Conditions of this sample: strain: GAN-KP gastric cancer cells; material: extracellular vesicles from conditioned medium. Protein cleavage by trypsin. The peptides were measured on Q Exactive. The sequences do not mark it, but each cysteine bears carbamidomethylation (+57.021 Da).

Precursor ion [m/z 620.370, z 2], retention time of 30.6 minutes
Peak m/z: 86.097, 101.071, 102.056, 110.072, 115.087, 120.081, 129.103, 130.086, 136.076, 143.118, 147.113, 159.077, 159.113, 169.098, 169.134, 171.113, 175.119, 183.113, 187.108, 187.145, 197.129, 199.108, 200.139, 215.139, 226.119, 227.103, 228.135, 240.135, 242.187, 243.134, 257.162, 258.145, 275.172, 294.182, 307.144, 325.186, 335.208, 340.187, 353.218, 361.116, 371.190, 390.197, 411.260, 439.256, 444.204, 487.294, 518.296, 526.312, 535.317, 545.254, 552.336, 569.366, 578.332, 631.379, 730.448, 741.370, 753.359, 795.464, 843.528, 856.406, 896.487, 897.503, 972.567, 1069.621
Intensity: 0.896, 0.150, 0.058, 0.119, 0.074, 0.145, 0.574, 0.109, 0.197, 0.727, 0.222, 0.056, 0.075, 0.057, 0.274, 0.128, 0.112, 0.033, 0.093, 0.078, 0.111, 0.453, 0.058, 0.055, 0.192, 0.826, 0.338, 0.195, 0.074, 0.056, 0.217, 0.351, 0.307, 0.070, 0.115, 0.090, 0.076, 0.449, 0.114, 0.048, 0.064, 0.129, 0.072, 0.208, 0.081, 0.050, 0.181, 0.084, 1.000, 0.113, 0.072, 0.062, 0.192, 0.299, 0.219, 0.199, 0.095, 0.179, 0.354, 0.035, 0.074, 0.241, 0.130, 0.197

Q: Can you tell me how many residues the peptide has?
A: It contains 11 residues.

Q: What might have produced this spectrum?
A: GIPELVLKDQK
How sure: near certain, 99%

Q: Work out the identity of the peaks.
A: 86.097 is immonium L/I; 101.071 is immonium Q; 102.056 is immonium E; 129.103 is y1-H2O; 130.086 is y1-NH3; 143.118 is a2; 147.113 is y1; 171.113 is b2; 199.108 is PE-CO internal; 215.139 is EL-CO internal; 227.103 is PE internal; 242.187 is LK internal; 243.134 is EL internal; 257.162 is y2-H2O; 258.145 is y2-NH3; 275.172 is y2; 340.187 is IPE internal; 390.197 is y3; 439.256 is PELV internal; 518.296 is y4; 526.312 is y9-H2O++; 535.317 is y9++; 552.336 is PELVL internal; 631.379 is y5; 730.448 is y6; 843.528 is y7; 972.567 is y8; 1069.621 is y9

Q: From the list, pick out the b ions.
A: b2.